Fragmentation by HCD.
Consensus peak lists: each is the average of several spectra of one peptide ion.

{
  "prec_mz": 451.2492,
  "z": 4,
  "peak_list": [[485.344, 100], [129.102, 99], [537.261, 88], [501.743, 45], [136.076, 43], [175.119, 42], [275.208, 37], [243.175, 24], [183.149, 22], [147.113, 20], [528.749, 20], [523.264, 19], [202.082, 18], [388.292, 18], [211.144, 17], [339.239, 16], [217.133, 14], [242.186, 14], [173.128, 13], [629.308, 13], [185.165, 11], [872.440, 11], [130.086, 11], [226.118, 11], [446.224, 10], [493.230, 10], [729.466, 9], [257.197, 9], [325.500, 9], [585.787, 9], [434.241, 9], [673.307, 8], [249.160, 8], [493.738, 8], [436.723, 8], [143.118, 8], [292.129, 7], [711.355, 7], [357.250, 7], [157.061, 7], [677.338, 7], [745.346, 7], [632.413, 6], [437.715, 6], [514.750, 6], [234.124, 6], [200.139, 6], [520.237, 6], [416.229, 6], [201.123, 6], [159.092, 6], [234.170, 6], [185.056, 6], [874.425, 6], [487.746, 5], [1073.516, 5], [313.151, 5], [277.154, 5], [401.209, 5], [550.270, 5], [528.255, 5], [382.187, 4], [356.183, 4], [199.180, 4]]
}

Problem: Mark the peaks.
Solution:
* 147.113 = y1
* 275.208 = y2
* 388.292 = y3
* 485.344 = y4
* 243.175 = y4++
* 632.413 = y5
* 729.466 = y6
* 202.082 = b2
* 711.355 = b6
* 356.183 = b6++
* 874.425 = b7
* 437.715 = b7++
* 501.743 = b8++
* 1073.516 = b9
* 537.261 = b9++
* 585.787 = b10++
* 129.102 = y1-H2O
* 130.086 = y1-NH3
* 257.197 = y2-H2O
* 185.056 = b2-NH3
* 313.151 = b3-NH3
* 493.230 = b8-NH3++
* 528.255 = b9-H2O++
* 528.749 = b9-NH3++
* 183.149 = internal PL-CO
* 211.144 = internal PL
* 242.186 = internal LK
* 292.129 = internal YQ
* 339.239 = internal PLK
* 382.187 = internal PFH
* 673.307 = internal PFHYQ
* 136.076 = immonium Y
* 493.738 = b8-NH3++ isotope

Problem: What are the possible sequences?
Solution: SNKPFHYQAPFPLKK
Certainty: 99%

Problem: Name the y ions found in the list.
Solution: y1, y2, y3, y4, y5 and y6.

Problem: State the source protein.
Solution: Fumarate hydratase class I, aerobic (fumA, P0AC33), residues 2 to 16.

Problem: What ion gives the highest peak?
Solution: The identity of the m/z 485.344 peak is y4: the last 4 residues (PLKK), charge 1+.

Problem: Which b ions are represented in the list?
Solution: b2, b6, b7, b8, b9 and b10.